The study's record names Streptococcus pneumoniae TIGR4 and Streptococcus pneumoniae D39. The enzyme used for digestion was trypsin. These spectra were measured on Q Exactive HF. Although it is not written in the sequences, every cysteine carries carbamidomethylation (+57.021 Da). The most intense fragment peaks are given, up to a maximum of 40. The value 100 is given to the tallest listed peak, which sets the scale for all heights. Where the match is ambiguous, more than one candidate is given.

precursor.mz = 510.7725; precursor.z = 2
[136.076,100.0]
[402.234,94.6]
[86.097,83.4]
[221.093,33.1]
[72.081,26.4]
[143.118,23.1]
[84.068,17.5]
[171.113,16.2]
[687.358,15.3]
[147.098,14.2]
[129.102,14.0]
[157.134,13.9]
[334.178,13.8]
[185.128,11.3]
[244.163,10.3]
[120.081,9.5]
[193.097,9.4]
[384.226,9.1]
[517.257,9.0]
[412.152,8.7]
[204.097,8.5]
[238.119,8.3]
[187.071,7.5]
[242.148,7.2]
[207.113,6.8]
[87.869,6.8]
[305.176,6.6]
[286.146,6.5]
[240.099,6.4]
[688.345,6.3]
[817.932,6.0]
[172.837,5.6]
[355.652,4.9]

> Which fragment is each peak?
y3 +SAK: 305.176
y4 +P: 402.234
y5 +D: 517.257
y7 +AV: 687.358
b2 +YG: 221.093
b3 +L: 334.178
y1-H2O: 129.102
y4-H2O: 384.226
a2: 193.097
internal GL-CO: 143.118
internal LA-CO: 157.134
internal GL: 171.113
internal LA: 185.128
internal GLA: 242.148
V immonium: 72.081
L/I immonium: 86.097
Y immonium: 136.076

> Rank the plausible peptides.
- YGLAVDPSAK (high)

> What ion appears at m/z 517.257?
That peak, m/z 517.257, is y5: the last 5 residues (DPSAK), charge 1+.